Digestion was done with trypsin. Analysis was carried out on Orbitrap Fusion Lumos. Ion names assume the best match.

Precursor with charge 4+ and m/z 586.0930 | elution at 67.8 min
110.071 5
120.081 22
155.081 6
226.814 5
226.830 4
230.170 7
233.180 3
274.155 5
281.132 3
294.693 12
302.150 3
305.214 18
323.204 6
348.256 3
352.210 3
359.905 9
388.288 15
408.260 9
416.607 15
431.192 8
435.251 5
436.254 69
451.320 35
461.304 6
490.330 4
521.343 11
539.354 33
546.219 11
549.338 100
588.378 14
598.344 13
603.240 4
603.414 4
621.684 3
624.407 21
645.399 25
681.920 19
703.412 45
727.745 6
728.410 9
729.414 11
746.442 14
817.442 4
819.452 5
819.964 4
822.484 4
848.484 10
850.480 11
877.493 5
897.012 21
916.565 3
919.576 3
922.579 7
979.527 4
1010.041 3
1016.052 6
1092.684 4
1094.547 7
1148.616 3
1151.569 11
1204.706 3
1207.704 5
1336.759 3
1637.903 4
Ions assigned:
m/z 451.320: y1 +K(tmtpro)
m/z 588.378: y2 +H
m/z 294.693: y2++
m/z 645.399: y3 +G
m/z 323.204: y3++
m/z 539.354: y4++ +K(tmtpro)
m/z 359.905: y4+++
m/z 624.407: y6++ +GI
m/z 416.607: y6+++
m/z 681.920: y7++ +D
m/z 746.442: y8++ +E
m/z 848.484: y10++ +GF
m/z 897.012: y11++ +P
m/z 598.344: y11+++
m/z 436.254: b1 +(tmtpro)-M
m/z 549.338: b2 +I
m/z 703.412: b4 +PG
m/z 850.480: b5 +F
m/z 979.527: b6 +E
m/z 1094.547: b7 +D
m/z 1151.569: b8 +G
m/z 877.493: b11++ +IK(tmtpro)G
m/z 408.260: a1
m/z 521.343: a2
m/z 822.484: a5
m/z 155.081: internal PG
m/z 302.150: internal PGF
m/z 431.192: internal PGFE
m/z 490.330: internal K(tmtpro)G
m/z 546.219: internal PGFED
m/z 603.240: internal PGFEDG
m/z 603.414: internal GIK(tmtpro)
m/z 110.071: imm H
m/z 120.081: imm F
m/z 305.214: whole tag
Ranked matches: {"(tmtpro)-MIPGFEDGIK(tmtpro)GHK(tmtpro)": "99%"}
Mods: a TMTpro tag on the N-terminus, a TMTpro tag on K10 and a TMTpro tag on K13
Molecular formula: C88[13C]21H176N20[15N]6O27S
Calculated mass: 2340.3446 Da
Bond coverage: 12 of 12
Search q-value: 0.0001
Residues whose order the peaks leave open: none